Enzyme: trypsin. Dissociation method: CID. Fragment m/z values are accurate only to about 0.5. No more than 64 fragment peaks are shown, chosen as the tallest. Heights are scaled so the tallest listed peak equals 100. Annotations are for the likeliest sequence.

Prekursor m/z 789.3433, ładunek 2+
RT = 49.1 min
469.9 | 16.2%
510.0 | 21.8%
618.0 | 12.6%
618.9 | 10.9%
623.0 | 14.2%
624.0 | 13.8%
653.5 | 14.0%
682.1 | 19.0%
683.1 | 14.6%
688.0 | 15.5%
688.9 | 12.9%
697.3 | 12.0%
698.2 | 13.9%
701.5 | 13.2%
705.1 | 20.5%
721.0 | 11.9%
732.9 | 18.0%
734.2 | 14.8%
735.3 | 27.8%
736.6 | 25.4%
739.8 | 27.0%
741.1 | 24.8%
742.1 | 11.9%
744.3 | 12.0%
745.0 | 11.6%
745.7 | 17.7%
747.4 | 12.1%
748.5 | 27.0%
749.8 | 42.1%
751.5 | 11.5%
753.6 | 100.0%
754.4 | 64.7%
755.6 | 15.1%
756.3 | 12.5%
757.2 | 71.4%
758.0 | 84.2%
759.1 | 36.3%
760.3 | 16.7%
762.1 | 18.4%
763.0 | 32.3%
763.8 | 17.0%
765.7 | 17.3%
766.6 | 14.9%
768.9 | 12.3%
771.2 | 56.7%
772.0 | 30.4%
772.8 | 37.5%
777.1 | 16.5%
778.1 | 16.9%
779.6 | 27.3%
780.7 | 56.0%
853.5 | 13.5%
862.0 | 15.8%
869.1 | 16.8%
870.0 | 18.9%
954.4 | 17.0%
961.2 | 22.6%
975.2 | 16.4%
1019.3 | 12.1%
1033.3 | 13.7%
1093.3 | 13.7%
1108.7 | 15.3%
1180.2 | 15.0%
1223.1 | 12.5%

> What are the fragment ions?
  780.7 precursor-H2O++

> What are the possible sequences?
* APWDM[Oxidation]VEDDNEIK, probability 0.99

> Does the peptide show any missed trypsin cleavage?
Count: 0.